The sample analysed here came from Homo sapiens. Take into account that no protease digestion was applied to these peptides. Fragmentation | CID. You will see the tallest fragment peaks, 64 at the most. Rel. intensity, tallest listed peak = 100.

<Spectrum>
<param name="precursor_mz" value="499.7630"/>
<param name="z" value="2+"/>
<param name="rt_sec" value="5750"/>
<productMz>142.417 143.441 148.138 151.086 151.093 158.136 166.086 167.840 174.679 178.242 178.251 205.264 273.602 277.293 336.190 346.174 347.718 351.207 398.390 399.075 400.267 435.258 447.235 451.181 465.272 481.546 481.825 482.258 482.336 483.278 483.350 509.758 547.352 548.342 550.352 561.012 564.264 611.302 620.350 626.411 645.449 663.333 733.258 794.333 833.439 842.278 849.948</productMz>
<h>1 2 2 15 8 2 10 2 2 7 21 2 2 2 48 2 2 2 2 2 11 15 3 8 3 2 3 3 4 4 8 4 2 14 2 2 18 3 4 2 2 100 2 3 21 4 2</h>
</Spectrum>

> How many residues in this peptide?
Residue count: 9.

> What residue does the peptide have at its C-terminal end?
F, phenylalanine.

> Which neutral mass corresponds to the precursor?
Applying (m/z − 1.00728) × 2 yields 997.511 Da.

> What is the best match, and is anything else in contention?
#1 SEAYLVGLF: very strong

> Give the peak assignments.
166.086 (y1 +F) | 336.190 (y3 +GL) | 435.258 (y4 +V) | 548.342 (y5 +L) | 451.181 (b4) | 564.264 (b5 +L) | 663.333 (b6 +V) | 833.439 (b8 +GL)

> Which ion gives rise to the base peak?
m/z 663.333: b6, the first 6 residues (SEAYLV), charge 1+.

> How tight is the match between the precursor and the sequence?
Computed m/z 499.7633, giving -0.6 ppm error.

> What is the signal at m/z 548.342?
The peak at m/z 548.342 is y5: the last 5 residues (LVGLF), charge 1+.

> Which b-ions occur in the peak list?
b4, b5, b6 and b8.